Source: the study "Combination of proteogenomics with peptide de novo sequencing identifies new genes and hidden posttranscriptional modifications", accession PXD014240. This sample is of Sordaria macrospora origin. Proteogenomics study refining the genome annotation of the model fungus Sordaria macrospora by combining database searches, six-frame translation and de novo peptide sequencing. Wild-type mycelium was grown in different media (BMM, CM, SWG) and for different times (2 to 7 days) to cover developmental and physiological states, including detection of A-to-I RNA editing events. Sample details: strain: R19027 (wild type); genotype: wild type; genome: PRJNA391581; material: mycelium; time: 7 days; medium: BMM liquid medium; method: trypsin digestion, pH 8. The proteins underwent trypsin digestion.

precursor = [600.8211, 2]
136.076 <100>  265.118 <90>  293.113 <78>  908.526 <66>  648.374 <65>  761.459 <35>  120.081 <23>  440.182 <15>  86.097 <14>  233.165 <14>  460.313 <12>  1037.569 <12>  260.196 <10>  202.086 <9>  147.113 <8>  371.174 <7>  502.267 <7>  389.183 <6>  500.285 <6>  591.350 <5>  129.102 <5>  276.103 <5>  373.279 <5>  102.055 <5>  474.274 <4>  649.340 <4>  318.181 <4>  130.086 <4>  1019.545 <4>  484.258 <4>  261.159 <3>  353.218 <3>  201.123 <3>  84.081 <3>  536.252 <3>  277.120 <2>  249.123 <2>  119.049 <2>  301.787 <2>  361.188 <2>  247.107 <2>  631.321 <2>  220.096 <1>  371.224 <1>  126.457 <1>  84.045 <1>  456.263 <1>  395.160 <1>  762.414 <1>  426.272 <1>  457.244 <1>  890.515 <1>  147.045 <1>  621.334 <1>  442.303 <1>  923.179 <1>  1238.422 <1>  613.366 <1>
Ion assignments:
147.113 y1 +K
260.196 y2 +L
373.279 y3 +L
460.313 y4 +S
591.350 y5 +M
648.374 y6 +G
761.459 y7 +L
908.526 y8 +F
1037.569 y9 +E
293.113 b2 +YE
440.182 b3 +F
129.102 y1-H2O
130.086 y1-NH3
442.303 y4-H2O
890.515 y8-H2O
265.118 a2
201.123 internal-SL
233.165 internal-FL-CO
249.123 internal-EF-CO
261.159 internal-FL
276.103 internal-GMS
277.120 internal-EF
318.181 internal-FLG
389.183 internal-LGMS
84.045 immonium E-H2O
84.081 immonium K-NH3
86.097 immonium L/I
102.055 immonium E
120.081 immonium F
136.076 immonium Y
Shortlist:
  YEFLGMSLLK [secure]
Modifications: none; Elemental formula: C57H89N11O15S; Precursor error: +1.3 ppm; Cleavages seen: 9 of 9; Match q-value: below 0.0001; From protein: Lactoylglutathione lyase (SMACR_03451, A0A8S8ZWS3); Protein positions: 66-75; Observed mass: 1199.628 Da